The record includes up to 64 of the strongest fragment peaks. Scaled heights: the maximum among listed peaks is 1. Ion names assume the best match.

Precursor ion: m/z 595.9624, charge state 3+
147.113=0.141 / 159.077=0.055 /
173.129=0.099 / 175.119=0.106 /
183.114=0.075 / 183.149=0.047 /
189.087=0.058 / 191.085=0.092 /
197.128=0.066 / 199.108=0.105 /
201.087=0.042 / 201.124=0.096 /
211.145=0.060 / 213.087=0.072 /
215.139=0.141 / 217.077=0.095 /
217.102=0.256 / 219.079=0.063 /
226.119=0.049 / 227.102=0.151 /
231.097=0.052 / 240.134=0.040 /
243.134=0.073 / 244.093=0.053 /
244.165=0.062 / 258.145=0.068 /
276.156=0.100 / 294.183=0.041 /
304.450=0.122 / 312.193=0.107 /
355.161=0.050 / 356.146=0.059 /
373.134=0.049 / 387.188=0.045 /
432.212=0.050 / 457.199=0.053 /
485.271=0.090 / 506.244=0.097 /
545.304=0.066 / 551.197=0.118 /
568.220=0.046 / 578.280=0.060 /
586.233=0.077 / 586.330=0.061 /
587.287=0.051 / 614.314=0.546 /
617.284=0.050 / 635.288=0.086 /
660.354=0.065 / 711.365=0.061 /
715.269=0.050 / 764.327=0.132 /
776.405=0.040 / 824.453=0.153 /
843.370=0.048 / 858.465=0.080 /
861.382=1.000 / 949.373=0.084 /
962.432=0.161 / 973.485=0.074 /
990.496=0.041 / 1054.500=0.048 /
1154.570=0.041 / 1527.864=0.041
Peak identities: y1 +K at 147.11, y2 +E at 276.16, y4 +TE at 506.24, y5 +E at 635.29, y6 +E at 764.33, y7 +P at 861.38, y8 +T at 962.43, b5 at 485.27, b6 +E at 614.31, b7 +P at 711.37, b8 +L at 824.45, y2-H2O at 258.15, y3-H2O at 387.19, y5-H2O at 617.28, y7-H2O at 843.37, y10-NH3(2+) at 578.28, b4-NH3(2+) at 199.11, internal PL-CO at 183.15, internal LT-H2O at 197.13, internal AE at 201.09, internal PL at 211.15, internal ET-H2O at 213.09, internal LT at 215.14, internal EP at 227.10, internal ET at 231.10, internal DGA at 244.09, internal PLT-H2O at 294.18, internal PLT at 312.19, internal GAEP at 355.16, internal PEE at 356.15, internal DGAE at 373.13, internal PEETE at 586.23
Candidates, best first:
1) KIDGAEPLTPEETEEK | 98%
Formula: C76H124N18O31
Calculated monoisotopic mass: 1784.8680 Da
Share of listed intensity explained: 63%
Protein's organism: Homo sapiens
Stretches of unproven order: K1-A5, T13-E14

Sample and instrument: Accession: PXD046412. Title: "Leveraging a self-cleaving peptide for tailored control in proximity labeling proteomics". The sample under study is from Homo sapiens. Sample details: material: cells; extract: streptavidin pull-down of biotinylated proteins. The proteins were cleaved with trypsin. The experiment used Q Exactive HF as its mass spectrometer. Processing: isotope clusters collapsed and converted to charge 1; other peaks left as measured.